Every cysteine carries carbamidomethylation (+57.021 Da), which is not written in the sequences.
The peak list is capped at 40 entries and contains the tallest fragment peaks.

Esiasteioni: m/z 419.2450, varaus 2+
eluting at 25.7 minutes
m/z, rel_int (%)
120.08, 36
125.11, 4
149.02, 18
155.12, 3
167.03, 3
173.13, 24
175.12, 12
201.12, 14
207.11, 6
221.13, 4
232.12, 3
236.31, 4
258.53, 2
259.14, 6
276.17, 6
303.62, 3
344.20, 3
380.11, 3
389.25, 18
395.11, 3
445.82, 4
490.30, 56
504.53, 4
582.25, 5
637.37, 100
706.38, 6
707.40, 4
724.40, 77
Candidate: LSFTITR, 0.98
Chemical formula: C38H64N10O11
Calculated mass: 836.4756 Da
Error: -0.2 ppm
Intensity explained: 83%
Bonds covered: 6 of 6
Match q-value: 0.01
Peak labels: imm F at 120.08 | a2 at 173.13 | y1 at 175.12 | b2 at 201.12 | y2-NH3 at 259.14 | y2 at 276.17 | y3 at 389.25 | y4 at 490.30 | y5 at 637.37 | y6-H2O at 706.38 | y6 at 724.40

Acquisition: The sample originates from Acanthamoeba castellanii str. Neff. Proteomic identification of cyst wall proteins of Acanthamoeba castellanii from purified mature cyst walls. Biological replicates were digested in solution or in gel with trypsin or chymotrypsin and analysed by LC-MS/MS to identify lectin families. Experimental condition: strain: Neff; material: purified mature cyst walls. Digested with trypsin.